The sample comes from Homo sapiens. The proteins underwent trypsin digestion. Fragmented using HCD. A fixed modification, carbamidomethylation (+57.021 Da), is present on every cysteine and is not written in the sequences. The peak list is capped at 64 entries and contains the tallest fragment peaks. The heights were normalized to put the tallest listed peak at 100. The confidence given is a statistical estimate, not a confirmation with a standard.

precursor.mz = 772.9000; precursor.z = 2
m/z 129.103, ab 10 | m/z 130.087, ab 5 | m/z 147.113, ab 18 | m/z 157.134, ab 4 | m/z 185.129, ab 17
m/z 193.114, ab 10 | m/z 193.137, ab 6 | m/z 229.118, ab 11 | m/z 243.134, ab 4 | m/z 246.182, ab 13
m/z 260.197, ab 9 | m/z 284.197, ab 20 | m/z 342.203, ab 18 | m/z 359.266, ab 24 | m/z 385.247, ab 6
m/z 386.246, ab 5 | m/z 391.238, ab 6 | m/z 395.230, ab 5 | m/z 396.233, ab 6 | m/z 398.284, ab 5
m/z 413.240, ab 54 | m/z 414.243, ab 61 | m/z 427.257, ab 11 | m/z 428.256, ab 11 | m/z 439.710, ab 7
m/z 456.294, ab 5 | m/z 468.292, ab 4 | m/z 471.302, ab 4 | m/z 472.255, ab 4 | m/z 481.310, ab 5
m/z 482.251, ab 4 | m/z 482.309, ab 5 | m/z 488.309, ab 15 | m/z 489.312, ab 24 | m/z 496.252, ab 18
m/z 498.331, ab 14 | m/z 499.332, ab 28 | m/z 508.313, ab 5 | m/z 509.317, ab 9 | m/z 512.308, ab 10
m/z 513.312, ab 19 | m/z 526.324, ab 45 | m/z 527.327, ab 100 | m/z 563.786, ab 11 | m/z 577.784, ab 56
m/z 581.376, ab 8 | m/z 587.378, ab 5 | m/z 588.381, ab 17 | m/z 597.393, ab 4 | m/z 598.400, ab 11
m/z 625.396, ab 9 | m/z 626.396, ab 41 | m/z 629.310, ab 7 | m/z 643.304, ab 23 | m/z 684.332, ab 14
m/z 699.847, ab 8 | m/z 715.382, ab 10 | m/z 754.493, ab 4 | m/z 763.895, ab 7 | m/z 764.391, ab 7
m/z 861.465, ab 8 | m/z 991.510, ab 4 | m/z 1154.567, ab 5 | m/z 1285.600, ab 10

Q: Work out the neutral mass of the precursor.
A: 1543.785 Da, calculated as (m/z − 1.00728) × 2.

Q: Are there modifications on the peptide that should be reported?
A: No.

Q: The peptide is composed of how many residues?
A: 13 residues long.

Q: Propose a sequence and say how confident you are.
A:
  DSLRPDHGLYMIK - 99%

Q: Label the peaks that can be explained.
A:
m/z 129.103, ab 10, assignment y1-H2O | m/z 130.087, ab 5, assignment y1-NH3 | m/z 147.113, ab 18, assignment y1 | m/z 157.134, ab 4, assignment ? | m/z 185.129, ab 17, assignment ?
m/z 193.114, ab 10, assignment ? | m/z 193.137, ab 6, assignment ? | m/z 229.118, ab 11, assignment ? | m/z 243.134, ab 4, assignment ? | m/z 246.182, ab 13, assignment ?
m/z 260.197, ab 9, assignment y2 | m/z 284.197, ab 20, assignment ? | m/z 342.203, ab 18, assignment ? | m/z 359.266, ab 24, assignment ? | m/z 385.247, ab 6, assignment ?
m/z 386.246, ab 5, assignment ? | m/z 391.238, ab 6, assignment y3 | m/z 395.230, ab 5, assignment ? | m/z 396.233, ab 6, assignment ? | m/z 398.284, ab 5, assignment ?
m/z 413.240, ab 54, assignment ? | m/z 414.243, ab 61, assignment ? | m/z 427.257, ab 11, assignment ? | m/z 428.256, ab 11, assignment ? | m/z 439.710, ab 7, assignment b8++
m/z 456.294, ab 5, assignment ? | m/z 468.292, ab 4, assignment ? | m/z 471.302, ab 4, assignment ? | m/z 472.255, ab 4, assignment b4 | m/z 481.310, ab 5, assignment ?
m/z 482.251, ab 4, assignment ? | m/z 482.309, ab 5, assignment ? | m/z 488.309, ab 15, assignment ? | m/z 489.312, ab 24, assignment ? | m/z 496.252, ab 18, assignment b9++
m/z 498.331, ab 14, assignment ? | m/z 499.332, ab 28, assignment ? | m/z 508.313, ab 5, assignment ? | m/z 509.317, ab 9, assignment ? | m/z 512.308, ab 10, assignment ?
m/z 513.312, ab 19, assignment ? | m/z 526.324, ab 45, assignment ? | m/z 527.327, ab 100, assignment ? | m/z 563.786, ab 11, assignment ? | m/z 577.784, ab 56, assignment b10++
m/z 581.376, ab 8, assignment ? | m/z 587.378, ab 5, assignment ? | m/z 588.381, ab 17, assignment ? | m/z 597.393, ab 4, assignment ? | m/z 598.400, ab 11, assignment ?
m/z 625.396, ab 9, assignment ? | m/z 626.396, ab 41, assignment ? | m/z 629.310, ab 7, assignment ? | m/z 643.304, ab 23, assignment b11++ | m/z 684.332, ab 14, assignment b6
m/z 699.847, ab 8, assignment b12++ | m/z 715.382, ab 10, assignment y12++ | m/z 754.493, ab 4, assignment ? | m/z 763.895, ab 7, assignment p-H2O++ | m/z 764.391, ab 7, assignment p-NH3++
m/z 861.465, ab 8, assignment y7 | m/z 991.510, ab 4, assignment ? | m/z 1154.567, ab 5, assignment b10 | m/z 1285.600, ab 10, assignment b11

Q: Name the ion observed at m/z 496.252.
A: What appears at m/z 496.252 is b9++, namely the first 9 residues (DSLRPDHGL), charge 2+.